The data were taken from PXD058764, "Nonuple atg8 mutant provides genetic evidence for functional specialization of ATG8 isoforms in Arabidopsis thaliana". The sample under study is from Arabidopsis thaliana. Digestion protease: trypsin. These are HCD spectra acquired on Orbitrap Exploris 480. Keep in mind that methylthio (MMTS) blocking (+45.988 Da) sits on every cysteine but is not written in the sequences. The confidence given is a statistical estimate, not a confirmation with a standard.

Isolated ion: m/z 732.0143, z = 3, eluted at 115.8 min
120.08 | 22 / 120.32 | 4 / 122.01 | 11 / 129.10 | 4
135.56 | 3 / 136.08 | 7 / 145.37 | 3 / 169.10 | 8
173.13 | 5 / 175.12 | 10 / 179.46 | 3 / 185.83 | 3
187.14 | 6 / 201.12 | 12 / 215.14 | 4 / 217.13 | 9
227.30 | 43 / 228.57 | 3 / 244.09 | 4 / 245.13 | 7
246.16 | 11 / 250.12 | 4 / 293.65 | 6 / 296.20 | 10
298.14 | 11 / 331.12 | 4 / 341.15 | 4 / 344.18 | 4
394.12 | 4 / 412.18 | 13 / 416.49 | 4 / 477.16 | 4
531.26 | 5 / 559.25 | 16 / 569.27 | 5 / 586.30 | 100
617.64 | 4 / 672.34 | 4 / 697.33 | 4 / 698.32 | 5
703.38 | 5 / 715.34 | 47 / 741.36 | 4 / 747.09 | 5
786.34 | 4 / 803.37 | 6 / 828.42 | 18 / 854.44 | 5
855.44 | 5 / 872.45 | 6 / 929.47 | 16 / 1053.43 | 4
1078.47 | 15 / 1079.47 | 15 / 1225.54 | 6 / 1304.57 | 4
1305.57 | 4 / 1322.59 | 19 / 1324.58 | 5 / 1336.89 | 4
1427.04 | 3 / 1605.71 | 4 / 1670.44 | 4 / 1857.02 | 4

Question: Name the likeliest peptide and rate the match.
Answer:
1. LSIPAENFPFCTIEPNEAR, probability 99%

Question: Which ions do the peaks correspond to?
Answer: 120.08 [F immonium] | 169.10 [int. PA] | 173.13 [a2] | 175.12 [y1] | 187.14 [int. TI-28] | 201.12 [b2] | 215.14 [int. TI] | 244.09 [int. EN] | 245.13 [y4^2] | 246.16 [y2] | 293.65 [y5^2] | 296.20 [b3-18] | 298.14 [int. PAE] | 344.18 [int. TIE] | 394.12 [int. PFC] | 412.18 [int. PAEN] | 559.25 [int. PAENF] | 569.27 [y5-17] | 586.30 [y5] | 697.33 [y6-18] | 715.34 [y6] | 828.42 [y7] | 854.44 [b8-18] | 855.44 [b8-18 M+1] | 872.45 [b8] | 929.47 [y8] | 1078.47 [y9] | 1079.47 [y9 M+1] | 1225.54 [y10] | 1304.57 [y11-18] | 1305.57 [y11-17] | 1322.59 [y11]